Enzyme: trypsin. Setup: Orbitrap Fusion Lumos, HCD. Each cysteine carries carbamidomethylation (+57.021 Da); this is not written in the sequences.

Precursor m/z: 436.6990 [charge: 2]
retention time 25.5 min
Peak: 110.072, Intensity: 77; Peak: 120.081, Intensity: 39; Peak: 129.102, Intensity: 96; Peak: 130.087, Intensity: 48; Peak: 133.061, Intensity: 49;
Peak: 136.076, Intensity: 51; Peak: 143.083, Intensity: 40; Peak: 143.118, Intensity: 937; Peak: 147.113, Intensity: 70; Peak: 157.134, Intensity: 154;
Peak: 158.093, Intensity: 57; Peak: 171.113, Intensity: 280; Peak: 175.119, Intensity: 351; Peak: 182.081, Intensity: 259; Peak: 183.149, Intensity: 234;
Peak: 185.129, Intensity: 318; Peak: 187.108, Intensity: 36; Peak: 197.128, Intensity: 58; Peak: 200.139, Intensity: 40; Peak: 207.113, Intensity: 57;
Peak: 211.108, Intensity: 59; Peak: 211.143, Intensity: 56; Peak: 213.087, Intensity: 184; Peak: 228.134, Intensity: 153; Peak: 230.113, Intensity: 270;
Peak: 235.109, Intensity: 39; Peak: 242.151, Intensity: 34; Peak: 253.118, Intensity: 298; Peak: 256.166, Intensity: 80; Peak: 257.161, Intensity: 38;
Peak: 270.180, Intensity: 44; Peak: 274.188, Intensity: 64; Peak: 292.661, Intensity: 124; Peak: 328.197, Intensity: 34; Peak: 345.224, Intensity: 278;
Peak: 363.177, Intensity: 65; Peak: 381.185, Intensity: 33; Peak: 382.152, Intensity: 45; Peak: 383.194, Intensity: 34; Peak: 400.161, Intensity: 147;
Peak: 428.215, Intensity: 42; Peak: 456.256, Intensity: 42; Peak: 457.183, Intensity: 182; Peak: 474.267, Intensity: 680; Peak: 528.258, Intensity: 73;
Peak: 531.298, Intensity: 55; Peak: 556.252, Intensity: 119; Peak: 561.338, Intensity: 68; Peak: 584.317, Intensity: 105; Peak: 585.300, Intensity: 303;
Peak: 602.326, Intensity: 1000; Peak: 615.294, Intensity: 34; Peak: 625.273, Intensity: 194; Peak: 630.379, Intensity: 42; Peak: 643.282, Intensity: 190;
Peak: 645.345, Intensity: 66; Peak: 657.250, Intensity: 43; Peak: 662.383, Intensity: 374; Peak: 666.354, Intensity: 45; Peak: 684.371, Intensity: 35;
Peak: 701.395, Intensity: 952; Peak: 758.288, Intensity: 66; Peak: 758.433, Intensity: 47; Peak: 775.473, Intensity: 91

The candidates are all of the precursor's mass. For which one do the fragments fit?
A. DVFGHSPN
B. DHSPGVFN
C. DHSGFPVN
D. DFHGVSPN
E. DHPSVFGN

It is D, DFHGVSPN. Ion types: b and y; matched: 4 for A, 1 for B, 1 for C, 6 for D and 1 for E.

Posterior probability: 98%
Fragment annotation: 133.06 -> y1; 230.11 -> y2; 400.16 -> b3; 457.18 -> b4; 556.25 -> b5; 643.28 -> b6; 213.09 -> y2-NH3; 382.15 -> b3-H2O; 625.27 -> b6-H2O; 235.11 -> a2; 528.26 -> a5; 110.07 -> imm H; 120.08 -> imm F